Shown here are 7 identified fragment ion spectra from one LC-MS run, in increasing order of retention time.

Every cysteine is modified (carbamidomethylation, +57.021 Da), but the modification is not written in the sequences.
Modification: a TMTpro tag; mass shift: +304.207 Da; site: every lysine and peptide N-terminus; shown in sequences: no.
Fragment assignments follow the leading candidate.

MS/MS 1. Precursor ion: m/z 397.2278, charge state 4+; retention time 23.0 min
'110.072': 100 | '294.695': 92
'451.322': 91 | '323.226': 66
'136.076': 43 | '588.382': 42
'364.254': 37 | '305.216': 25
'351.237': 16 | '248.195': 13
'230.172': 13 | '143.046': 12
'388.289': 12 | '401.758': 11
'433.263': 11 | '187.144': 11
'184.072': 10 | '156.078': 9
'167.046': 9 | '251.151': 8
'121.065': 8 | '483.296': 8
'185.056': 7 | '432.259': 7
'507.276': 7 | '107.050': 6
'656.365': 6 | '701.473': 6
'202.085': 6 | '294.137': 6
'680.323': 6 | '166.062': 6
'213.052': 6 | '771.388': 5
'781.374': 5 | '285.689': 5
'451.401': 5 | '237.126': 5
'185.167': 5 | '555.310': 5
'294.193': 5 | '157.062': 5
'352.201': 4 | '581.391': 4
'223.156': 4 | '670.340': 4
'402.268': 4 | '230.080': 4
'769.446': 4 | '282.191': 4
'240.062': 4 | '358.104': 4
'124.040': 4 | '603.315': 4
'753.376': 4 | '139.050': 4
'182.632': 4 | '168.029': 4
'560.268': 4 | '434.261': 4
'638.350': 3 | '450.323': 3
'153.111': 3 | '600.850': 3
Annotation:
- 451.322: y1 +K
- 588.382: y2 +H
- 294.695: y2++
- 701.473: y3 +L
- 351.237: y3++
- 401.758: y4++ +T
- 483.296: y5++ +Y
- 603.315: b3-H2O
- 223.156: int LH-CO
- 251.151: int LH
- 352.201: int TLH
- 110.072: imm. H
- 136.076: imm. Y
- 305.216: intact tag
Match: NDSYTLHK [99%]
Matched intensity: 54%
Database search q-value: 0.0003
Protein: 26S proteasome regulatory subunit 8 (Psmc5, P62196)
Taxon: Mus musculus
Observed mass: 1584.882 Da

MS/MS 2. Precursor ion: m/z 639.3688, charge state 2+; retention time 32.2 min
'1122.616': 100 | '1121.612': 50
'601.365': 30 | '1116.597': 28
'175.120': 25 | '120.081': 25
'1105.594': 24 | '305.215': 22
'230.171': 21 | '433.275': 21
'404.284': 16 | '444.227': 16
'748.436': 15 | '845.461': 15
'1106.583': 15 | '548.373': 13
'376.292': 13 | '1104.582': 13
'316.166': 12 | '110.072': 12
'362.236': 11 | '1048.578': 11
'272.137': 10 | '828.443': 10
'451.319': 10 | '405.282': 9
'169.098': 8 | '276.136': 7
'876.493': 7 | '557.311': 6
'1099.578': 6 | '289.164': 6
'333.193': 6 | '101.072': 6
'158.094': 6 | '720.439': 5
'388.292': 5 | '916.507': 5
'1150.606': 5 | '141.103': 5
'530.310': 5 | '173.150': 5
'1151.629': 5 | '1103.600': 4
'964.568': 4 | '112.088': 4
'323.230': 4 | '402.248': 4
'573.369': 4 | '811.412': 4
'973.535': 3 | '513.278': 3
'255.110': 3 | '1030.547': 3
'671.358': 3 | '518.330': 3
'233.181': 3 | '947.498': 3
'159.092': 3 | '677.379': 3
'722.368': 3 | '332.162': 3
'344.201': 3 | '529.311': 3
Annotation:
- 175.120: y1 +R
- 289.164: y2 +N
- 402.248: y3 +L
- 530.310: y4 +Q
- 677.379: y5 +F
- 845.461: y7 +PA
- 916.507: y8 +A
- 362.236: b1 +G
- 433.275: b2 +A
- 601.365: b4 +PA
- 748.436: b5 +F
- 876.493: b6 +Q
- 158.094: y1-NH3
- 272.137: y2-NH3
- 513.278: y4-NH3
- 828.443: y7-NH3
- 405.282: a2
- 573.369: a4
- 720.439: a5
- 316.166: int PAF
- 444.227: int PAFQ
- 557.311: int PAFQL
- 671.358: int PAFQLN
- 101.072: imm. Q
- 112.088: imm. R-NH3
- 120.081: imm. F
- 305.215: intact tag
Match: GAPAFQLNR [99%]
Matched intensity: 40%
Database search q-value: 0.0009
Protein: PILR alpha-associated neural protein (Pianp, Q6P1B3)
Taxon: Mus musculus
Observed mass: 1276.723 Da

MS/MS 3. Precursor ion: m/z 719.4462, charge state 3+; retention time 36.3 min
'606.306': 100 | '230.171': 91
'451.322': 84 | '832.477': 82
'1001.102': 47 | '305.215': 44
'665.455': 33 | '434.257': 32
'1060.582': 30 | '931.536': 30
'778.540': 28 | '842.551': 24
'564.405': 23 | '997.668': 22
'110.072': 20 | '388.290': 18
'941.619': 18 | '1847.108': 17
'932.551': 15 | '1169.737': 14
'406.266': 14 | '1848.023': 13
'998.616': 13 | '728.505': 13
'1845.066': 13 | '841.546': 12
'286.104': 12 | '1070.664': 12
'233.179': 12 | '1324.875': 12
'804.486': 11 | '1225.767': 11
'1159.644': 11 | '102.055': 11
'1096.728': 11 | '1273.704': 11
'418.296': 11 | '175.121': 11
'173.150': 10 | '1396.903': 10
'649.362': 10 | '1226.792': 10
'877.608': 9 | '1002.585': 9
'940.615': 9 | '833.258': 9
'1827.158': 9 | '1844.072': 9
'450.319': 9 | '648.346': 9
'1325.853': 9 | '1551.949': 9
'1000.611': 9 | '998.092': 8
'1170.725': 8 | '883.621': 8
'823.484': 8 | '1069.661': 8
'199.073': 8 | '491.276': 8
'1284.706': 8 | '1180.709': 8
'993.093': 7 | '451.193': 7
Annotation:
- 451.322: y1 +K
- 883.621: y2 +K
- 997.668: y3 +N
- 1096.728: y4 +V
- 1225.767: y5 +E
- 434.257: b1 +E
- 491.276: b2 +G
- 606.306: b3 +D
- 832.477: b5 +LI
- 931.536: b6 +V
- 1060.582: b7 +E
- 1159.644: b8 +V
- 1273.704: b9 +N
- 406.266: a1
- 102.055: imm. E
- 305.215: intact tag
Match: EGDLIVEVNKK [99%]
Matched intensity: 42%
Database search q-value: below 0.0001
Protein: Membrane-associated guanylate kinase, WW and PDZ domain-containing protein 1 (Magi1, Q6RHR9)
Taxon: Mus musculus
Observed mass: 2155.317 Da

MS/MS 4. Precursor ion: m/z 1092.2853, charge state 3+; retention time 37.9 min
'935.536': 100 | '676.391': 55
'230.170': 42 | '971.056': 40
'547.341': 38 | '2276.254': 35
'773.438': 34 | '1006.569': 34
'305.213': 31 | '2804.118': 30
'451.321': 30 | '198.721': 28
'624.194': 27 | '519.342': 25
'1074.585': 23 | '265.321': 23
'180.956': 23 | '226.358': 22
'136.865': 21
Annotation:
- 451.321: y1 +K
- 935.536: y6
- 1006.569: y7 +A
- 547.341: b2 +LE
- 676.391: b3 +E
- 773.438: b4 +P
- 971.056: b13++
- 519.342: a2
- 305.213: intact tag
Match: LEEPGPEGKPLGQAASVAPGCGLK [90%]
Matched intensity: 58%
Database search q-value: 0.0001
Protein: Protein KIBRA (Wwc1, Q5SXA9)
Taxon: Mus musculus
Observed mass: 3273.834 Da

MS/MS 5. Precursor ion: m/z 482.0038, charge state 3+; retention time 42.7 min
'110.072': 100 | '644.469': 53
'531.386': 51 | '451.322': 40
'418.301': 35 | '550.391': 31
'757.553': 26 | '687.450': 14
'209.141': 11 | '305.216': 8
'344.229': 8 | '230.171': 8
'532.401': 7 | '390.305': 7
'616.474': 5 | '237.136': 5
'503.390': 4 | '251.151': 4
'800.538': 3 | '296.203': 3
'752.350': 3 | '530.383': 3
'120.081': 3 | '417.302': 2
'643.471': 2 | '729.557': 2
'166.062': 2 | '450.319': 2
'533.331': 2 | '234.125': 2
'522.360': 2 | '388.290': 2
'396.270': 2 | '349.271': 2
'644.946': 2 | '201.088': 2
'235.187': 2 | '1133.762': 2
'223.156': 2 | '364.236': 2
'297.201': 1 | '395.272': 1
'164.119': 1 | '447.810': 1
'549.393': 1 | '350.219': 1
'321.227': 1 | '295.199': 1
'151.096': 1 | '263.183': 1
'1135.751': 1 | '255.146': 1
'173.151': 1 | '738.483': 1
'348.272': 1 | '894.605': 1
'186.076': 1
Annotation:
- 451.322: y1 +K
- 550.391: y2 +V
- 687.450: y3 +H
- 344.229: y3++
- 800.538: y4 +L
- 418.301: b1 +L
- 531.386: b2 +L
- 644.469: b3 +L
- 757.553: b4 +L
- 894.605: b5 +H
- 447.810: b5++
- 390.305: a1
- 503.390: a2
- 616.474: a3
- 729.557: a4
- 209.141: int HV-CO
- 223.156: int LH-CO
- 237.136: int HV
- 251.151: int LH
- 350.219: int LHV
- 364.236: int LLH
- 110.072: imm. H
- 305.216: intact tag
Match: LLLLHVK [99%]
Matched intensity: 86%
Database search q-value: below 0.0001
Protein: 1-acyl-sn-glycerol-3-phosphate acyltransferase (Agpat1, A0A0R4J263)
Taxon: Mus musculus
Observed mass: 1442.990 Da

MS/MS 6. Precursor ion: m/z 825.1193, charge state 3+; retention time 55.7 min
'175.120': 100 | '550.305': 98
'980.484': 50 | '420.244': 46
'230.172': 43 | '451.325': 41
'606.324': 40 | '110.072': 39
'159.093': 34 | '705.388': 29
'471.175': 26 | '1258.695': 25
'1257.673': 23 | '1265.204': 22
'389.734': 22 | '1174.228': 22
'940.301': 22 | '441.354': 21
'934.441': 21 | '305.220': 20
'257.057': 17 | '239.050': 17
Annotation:
- 175.120: y1 +R
- 550.305: y4 +FID
- 980.484: y8
- 420.244: b1 +D
- 606.324: b2 +W
- 705.388: b3 +V
- 159.093: imm. W
Match: DWVQLDKPFADFIDR [90%]
Matched intensity: 51%
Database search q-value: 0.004
Protein: Phospholipase D1 (Pld1, Q9Z280)
Taxon: Mus musculus
Observed mass: 2472.336 Da

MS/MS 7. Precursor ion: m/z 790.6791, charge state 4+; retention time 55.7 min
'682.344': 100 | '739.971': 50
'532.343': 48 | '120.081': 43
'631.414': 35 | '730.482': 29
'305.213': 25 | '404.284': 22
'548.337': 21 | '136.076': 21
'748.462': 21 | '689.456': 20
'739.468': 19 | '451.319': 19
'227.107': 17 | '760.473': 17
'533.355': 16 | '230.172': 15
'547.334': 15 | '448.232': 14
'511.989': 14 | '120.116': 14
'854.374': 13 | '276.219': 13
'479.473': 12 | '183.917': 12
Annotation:
- 448.232: y3 +CLR
- 682.344: y5 +PH
- 404.284: b1 +V
- 532.343: b2 +Q
- 631.414: b3 +V
- 730.482: b4 +V
- 739.468: b8++
- 548.337: int KD
- 120.081: imm. F
- 136.076: imm. Y
- 305.213: intact tag
Match: VQVVSIKDYFLEFEGDPHCLR [90%]
Matched intensity: 58%
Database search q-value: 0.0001
Protein: Guanine nucleotide-binding protein subunit alpha-13 (Gna13, P27601)
Taxon: Mus musculus
Observed mass: 3158.687 Da

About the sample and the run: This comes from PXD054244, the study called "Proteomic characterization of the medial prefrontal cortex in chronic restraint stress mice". The sample was sourced from Mus musculus. Recorded for this sample: material: medial prefrontal cortex. Cleavage enzyme: trypsin. Instrument used: Orbitrap Fusion Lumos.